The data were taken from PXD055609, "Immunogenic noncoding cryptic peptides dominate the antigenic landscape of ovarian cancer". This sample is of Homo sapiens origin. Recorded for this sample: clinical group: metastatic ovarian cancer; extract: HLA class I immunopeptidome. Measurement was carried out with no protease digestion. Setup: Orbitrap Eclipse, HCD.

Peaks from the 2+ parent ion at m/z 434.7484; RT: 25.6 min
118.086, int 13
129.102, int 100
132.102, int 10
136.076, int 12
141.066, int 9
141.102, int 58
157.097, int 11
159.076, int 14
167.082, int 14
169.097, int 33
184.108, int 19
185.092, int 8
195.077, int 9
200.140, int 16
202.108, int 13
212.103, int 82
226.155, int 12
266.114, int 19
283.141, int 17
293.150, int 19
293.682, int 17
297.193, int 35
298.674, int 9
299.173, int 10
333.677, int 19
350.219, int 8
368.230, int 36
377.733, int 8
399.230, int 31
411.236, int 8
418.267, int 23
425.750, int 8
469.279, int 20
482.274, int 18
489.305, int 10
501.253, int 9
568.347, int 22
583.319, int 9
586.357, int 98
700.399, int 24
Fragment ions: 118.086: y1 +V, 418.267: y4 +KAT, 489.305: y5 +A, 586.357: y6 +P, 293.682: y6^2+, 700.399: y7 +N, 399.230: y8^2+ +P, 169.097: b2 +AP, 283.141: b3 +N, 568.347: y6-H2O, 266.114: b3-NH3, 141.102: a2, 184.108: internal PN-CO, 200.140: internal AK, 212.103: internal PN, 297.193: internal PAK, 368.230: internal PAKA, 411.236: internal NPAK, 469.279: internal PAKAT
Shortlist:
* APNPAKATV (0.99)
Mods: none
Theoretical neutral mass: 867.4814 Da
Error: +1.0 ppm
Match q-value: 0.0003
Source protein: Double-stranded RNA-binding protein Staufen homolog 1 (STAU1, O95793)
Neutral mass: 867.482 Da